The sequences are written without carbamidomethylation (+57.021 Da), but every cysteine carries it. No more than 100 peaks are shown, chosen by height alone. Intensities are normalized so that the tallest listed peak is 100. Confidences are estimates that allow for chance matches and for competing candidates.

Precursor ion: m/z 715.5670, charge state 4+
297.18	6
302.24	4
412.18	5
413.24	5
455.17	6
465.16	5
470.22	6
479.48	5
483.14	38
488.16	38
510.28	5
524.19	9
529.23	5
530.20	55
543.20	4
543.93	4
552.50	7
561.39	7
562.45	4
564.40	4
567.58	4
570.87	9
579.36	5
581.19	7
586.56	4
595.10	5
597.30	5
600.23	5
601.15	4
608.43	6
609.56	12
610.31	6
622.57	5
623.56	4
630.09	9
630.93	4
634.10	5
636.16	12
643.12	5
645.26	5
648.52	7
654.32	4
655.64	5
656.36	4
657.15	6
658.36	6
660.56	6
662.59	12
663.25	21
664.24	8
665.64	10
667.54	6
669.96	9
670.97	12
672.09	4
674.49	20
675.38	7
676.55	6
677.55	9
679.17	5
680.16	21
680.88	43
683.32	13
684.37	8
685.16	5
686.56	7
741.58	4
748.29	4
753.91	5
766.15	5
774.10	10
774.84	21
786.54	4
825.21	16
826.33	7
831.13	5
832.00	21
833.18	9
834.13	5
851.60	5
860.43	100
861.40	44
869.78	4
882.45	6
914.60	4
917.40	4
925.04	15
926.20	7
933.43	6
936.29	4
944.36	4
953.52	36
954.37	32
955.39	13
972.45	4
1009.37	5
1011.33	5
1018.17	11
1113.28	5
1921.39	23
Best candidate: VR(+10)EEGDEEGEGDEAEDEEQR(+10)GPELK(+8)
Match confidence: 99%
Next best: nothing close
PTMs: a heavy SILAC label on R2, a heavy SILAC label on R20 and a heavy SILAC label on K25 | Elemental formula: C94[13C]18H175N23[15N]10O53 | Precursor mass error: +2.4 ppm | Backbone bonds with an ion: 10 of 24 | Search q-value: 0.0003 | Protein: Transcription elongation factor SPT6 (SUPT6H, Q7KZ85) | Residues: 492-516 | Neutral mass: 2858.239 Da | Residues whose order the peaks leave open: V1-E4, D6-E7, E13-A14, E15-E17, E18-K25
Fragment assignments: 488.16 y_8^2+ | 524.19 b_4 | 570.87 b_10^2+ | 581.19 b_5 | 630.09 y_17-18^3+ | 636.16 y_17^3+ | 674.49 y_11^2+ | 774.84 y_13^2+ | 825.21 b_7 | 826.33 b_7 isotope | 832.00 y_14^2+ | 860.43 y_15^2+ | 925.04 y_16^2+ | 953.52 y_17^2+ | 1011.33 b_9 | 1018.17 y_18^2+

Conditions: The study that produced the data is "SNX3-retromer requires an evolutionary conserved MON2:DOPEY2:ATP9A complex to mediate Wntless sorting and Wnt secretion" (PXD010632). Origin (species): Homo sapiens. Recorded for this sample: strain: RPE-1; material: cell lysate; extract: GFP nanotrap immunoprecipitation; silac channels: GFP (light), GFP-SNX3 (medium), GFP-SNX12 (heavy). Protease for the digest: trypsin. Note that the data were acquired on LTQ Orbitrap Velos with CID fragmentation. Fragment m/z values are accurate only to about 0.5.